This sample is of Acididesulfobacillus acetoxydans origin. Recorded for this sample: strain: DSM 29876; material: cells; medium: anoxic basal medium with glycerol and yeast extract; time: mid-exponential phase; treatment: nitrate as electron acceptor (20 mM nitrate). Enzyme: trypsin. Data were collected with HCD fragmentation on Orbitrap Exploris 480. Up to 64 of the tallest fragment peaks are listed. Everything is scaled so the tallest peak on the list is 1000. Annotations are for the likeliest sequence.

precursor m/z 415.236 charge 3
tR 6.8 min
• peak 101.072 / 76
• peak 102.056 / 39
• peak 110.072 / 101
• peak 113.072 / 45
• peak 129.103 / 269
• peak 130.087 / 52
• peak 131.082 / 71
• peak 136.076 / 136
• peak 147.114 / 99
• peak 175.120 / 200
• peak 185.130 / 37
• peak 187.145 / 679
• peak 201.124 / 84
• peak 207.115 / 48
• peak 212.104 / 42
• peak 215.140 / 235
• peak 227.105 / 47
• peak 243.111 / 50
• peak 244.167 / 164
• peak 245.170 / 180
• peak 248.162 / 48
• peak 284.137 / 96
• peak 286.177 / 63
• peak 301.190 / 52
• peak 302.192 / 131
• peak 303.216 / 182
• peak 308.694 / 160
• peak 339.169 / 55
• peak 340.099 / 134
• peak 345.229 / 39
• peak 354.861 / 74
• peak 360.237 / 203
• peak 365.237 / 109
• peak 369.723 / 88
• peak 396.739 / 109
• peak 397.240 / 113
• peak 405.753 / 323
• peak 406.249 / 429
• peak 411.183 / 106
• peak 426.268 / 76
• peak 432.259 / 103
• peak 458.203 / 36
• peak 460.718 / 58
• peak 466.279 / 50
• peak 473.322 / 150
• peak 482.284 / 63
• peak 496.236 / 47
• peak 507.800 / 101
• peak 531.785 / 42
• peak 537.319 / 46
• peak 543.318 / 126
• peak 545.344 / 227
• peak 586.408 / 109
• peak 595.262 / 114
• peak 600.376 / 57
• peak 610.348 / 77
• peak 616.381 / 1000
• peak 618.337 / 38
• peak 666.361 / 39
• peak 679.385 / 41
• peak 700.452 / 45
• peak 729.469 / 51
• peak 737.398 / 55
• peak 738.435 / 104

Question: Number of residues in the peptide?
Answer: It contains 11 residues.

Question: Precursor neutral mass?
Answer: (m/z − 1.00728) × 3 = 1242.686 Da.

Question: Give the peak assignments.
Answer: {"y1 +R": 175.120, "y3 +GI": 345.229, "y4 +H": 482.284, "y5 +Q": 610.348, "y6 +K": 738.435, "y6^2+": 369.723, "y7^2+ +I": 426.268, "y8^2+ +Y": 507.800, "y9^2+ +A": 543.318, "b3-H2O": 212.104, "a2": 131.082, "Q immonium": 101.072, "H immonium": 110.072, "Y immonium": 136.076}

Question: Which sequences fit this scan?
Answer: GTAYIKQHGIR - almost certain
Apparently also in the isolation window: TLAIEKR, charge 2, m/z 415.76; its peaks: b2 215.140, b3 286.177, y2 303.216, y3 432.259, y4 545.344, y5 616.381, y6 729.469